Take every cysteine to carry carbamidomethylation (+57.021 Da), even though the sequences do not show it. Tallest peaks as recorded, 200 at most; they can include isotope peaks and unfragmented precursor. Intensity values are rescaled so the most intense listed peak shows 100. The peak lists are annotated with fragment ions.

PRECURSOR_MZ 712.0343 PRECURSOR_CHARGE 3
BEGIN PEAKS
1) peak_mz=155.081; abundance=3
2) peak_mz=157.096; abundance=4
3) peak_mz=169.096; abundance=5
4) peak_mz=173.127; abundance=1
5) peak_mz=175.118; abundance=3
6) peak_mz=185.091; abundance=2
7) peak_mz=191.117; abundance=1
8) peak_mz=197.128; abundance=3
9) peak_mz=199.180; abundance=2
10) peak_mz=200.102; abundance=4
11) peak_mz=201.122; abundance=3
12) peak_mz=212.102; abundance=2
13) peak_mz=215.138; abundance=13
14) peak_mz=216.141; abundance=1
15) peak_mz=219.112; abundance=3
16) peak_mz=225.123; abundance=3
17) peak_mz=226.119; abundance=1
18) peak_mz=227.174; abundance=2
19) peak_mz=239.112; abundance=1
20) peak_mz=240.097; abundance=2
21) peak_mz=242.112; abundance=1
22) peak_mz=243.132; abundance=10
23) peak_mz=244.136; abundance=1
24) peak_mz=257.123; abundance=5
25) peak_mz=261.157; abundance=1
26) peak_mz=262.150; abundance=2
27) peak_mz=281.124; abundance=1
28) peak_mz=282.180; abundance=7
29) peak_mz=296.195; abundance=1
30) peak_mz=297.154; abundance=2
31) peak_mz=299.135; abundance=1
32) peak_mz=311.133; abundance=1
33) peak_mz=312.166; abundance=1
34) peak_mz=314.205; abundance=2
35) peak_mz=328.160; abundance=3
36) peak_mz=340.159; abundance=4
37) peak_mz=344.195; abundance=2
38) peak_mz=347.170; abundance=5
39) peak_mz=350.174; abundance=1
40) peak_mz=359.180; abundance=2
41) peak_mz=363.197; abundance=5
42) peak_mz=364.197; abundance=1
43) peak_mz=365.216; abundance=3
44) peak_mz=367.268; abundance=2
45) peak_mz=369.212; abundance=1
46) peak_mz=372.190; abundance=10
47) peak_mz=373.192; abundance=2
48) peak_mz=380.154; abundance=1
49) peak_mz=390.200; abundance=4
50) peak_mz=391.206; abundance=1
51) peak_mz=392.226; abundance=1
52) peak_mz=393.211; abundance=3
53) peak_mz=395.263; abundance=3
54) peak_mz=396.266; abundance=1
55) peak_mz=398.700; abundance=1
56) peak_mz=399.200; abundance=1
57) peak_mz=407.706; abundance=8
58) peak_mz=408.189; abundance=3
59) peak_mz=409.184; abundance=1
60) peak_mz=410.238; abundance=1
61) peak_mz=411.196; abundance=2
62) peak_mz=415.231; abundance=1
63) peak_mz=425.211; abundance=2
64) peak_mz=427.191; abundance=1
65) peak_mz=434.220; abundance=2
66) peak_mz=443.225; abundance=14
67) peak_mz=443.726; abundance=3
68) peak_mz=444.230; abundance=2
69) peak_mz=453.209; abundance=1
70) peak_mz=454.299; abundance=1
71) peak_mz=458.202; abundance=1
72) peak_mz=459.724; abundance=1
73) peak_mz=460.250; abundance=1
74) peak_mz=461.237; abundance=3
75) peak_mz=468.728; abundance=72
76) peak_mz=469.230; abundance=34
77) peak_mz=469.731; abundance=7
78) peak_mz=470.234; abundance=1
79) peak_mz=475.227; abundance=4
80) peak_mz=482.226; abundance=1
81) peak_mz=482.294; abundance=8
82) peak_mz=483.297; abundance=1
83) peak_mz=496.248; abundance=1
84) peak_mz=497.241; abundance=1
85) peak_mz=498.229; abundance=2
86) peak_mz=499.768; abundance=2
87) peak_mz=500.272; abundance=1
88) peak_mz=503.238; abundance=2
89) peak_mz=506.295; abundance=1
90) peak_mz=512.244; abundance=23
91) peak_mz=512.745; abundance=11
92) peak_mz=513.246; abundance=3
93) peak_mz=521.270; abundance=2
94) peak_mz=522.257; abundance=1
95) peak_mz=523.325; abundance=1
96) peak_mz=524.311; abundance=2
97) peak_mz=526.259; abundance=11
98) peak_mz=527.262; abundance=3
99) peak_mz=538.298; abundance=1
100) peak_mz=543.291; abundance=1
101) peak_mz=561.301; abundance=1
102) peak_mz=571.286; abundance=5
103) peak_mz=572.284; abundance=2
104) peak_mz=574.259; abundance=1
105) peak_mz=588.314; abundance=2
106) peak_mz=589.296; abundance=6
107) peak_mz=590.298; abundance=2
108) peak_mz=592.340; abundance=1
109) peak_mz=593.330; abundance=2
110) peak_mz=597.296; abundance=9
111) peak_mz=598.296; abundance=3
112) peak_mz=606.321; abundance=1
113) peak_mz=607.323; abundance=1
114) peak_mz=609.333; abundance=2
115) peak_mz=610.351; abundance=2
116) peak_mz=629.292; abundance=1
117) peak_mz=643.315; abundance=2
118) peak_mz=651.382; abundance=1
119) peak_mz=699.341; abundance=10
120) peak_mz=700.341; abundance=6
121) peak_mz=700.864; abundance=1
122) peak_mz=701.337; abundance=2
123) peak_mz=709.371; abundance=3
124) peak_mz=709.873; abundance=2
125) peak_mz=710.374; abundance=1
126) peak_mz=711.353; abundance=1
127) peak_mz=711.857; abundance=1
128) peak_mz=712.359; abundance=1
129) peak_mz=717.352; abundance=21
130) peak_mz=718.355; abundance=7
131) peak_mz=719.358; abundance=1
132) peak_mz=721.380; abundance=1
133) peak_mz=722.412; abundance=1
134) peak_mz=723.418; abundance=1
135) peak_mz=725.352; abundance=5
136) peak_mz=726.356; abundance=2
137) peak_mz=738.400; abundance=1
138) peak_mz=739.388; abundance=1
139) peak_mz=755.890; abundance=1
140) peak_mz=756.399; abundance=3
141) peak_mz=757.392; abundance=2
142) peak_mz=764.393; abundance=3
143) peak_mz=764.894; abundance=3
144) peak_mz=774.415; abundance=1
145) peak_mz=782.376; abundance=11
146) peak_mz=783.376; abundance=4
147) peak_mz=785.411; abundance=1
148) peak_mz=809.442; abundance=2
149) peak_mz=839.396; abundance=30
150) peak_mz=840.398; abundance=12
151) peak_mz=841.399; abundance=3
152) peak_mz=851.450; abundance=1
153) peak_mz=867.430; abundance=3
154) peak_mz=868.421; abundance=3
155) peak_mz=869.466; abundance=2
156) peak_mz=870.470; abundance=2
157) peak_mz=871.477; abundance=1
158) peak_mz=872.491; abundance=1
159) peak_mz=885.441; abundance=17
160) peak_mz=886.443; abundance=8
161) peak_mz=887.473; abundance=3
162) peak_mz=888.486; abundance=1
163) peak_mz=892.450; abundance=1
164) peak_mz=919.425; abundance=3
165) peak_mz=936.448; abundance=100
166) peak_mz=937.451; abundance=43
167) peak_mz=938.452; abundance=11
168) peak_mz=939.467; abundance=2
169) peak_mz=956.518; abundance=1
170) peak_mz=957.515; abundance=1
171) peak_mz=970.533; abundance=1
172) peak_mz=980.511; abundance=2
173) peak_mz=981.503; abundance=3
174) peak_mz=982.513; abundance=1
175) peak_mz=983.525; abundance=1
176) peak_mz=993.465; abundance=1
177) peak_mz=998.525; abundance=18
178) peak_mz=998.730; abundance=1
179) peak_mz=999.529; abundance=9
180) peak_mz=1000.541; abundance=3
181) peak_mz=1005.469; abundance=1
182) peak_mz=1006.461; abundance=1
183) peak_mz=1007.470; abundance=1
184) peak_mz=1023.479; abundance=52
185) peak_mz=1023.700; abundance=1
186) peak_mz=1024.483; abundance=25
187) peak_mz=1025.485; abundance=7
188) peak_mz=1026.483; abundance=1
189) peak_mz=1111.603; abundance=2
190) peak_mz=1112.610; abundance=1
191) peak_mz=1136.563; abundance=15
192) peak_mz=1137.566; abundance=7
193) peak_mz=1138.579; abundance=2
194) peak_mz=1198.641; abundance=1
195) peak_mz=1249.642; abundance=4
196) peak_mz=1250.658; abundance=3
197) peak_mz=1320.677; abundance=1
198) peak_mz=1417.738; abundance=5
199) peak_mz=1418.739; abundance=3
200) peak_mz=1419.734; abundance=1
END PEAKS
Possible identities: none found

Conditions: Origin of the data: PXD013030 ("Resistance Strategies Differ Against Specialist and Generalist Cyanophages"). Sample details: organism: Synechococcus; treatment: cyanophage infection. The proteins underwent trypsin digestion. Acquired on Q Exactive with HCD.